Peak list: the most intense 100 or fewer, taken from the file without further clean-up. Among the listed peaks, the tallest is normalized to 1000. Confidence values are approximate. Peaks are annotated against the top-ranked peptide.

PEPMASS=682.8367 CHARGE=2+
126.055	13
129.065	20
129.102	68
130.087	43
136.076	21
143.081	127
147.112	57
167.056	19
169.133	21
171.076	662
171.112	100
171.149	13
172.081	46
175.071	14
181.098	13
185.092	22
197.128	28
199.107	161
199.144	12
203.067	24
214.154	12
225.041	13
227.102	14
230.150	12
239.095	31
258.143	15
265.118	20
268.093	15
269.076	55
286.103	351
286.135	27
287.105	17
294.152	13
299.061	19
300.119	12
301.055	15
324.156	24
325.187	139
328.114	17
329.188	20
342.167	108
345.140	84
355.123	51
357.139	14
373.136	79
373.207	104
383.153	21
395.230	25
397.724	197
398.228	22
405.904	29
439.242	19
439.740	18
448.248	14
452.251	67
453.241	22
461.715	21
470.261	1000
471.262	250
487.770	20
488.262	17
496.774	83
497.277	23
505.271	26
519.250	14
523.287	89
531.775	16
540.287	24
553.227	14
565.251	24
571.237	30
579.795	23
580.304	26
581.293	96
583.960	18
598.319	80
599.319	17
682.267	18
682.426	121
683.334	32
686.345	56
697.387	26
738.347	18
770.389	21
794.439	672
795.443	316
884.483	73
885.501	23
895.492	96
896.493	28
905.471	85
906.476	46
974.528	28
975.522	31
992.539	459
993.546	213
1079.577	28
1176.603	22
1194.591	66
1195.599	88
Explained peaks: 129.102 is y1-H2O | 130.087 is y1-NH3 | 143.081 is a1 | 147.112 is y1 | 169.133 is PV-CO internal | 171.076 is b1 | 171.112 is PT-CO internal | 172.081 is b1 M+1 | 175.071 is DS-CO internal | 181.098 is PT-H2O internal | 185.092 is SP internal | 197.128 is PV internal | 199.107 is PT internal | 203.067 is DS internal | 227.102 is PE internal | 258.143 is y2-H2O | 268.093 is b2-H2O | 269.076 is b2-NH3 | 286.103 is b2 | 287.105 is b2 M+1 | 300.119 is DSP internal | 324.156 is PPE internal | 325.187 is PVQ internal | 345.140 is a3 | 355.123 is b3-H2O | 373.136 is b3 | 373.207 is y3 | 395.230 is PTPV internal | 397.724 is y7++ | 398.228 is y7++ M+1 | 439.242 is y8-H2O++ | 439.740 is y8-H2O++ M+1 | 448.248 is y8++ | 452.251 is y4-H2O | 470.261 is y4 | 471.262 is y4 M+1 | 487.770 is y9-H2O++ | 488.262 is y9-NH3++ | 496.774 is y9++ | 497.277 is y9++ M+1 | 523.287 is PTPVQ internal | 531.775 is y10-NH3++ | 540.287 is y10++ | 553.227 is b5-H2O | 571.237 is b5 | 580.304 is y5-H2O | 581.293 is y5-NH3 | 598.319 is y5 | 599.319 is y5 M+1 | 697.387 is y6 | 794.439 is y7 | 795.443 is y7 M+1 | 895.492 is y8 | 896.493 is y8 M+1 | 974.528 is y9-H2O | 975.522 is y9-NH3 | 992.539 is y9 | 993.546 is y9 M+1 | 1079.577 is y10 | 1194.591 is y11 | 1195.599 is y11 M+1
Best match: [Acetyl]-QDSPTPVQPPEK (99%)
Calculated monoisotopic mass: 1363.6620 Da
Precursor error: -2.3 ppm
Matched intensity: 85%
Source protein: Beta-taxilin (TXLNB, Q8N3L3)
Protein's organism: Homo sapiens
Order taken from the database: P10-E11

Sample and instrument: The sample derives from Homo sapiens. The data were collected using HCD fragmentation.